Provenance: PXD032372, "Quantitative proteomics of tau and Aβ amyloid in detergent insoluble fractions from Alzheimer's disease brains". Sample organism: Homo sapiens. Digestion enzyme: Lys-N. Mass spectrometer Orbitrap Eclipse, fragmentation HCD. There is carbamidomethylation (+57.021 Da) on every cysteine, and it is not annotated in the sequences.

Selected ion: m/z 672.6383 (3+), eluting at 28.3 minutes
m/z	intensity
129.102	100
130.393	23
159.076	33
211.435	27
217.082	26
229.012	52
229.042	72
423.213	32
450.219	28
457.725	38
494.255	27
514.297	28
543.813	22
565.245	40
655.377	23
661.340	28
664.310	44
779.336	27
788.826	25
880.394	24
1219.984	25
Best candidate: KGLSQM(+15.99)TTSADTDVDTSKD
P(correct): 0.90
Modified residues: oxidation on M6; Explained intensity: 34%; Bond coverage: 7 of 18; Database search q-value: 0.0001; Protein match: Beta-adducin (ADD2, P35612); Location: 664-682; Taxon: Homo sapiens; Observed mass: 2014.893 Da; Order taken from the database: K1-Q5, T7-D11, T16-D19
Fragment annotation: [(423.213, "b8-H2O++"), (450.219, "y4"), (514.297, "b5"), (565.245, "y5"), (661.340, "b6"), (664.310, "y6"), (779.336, "y7"), (880.394, "y8")]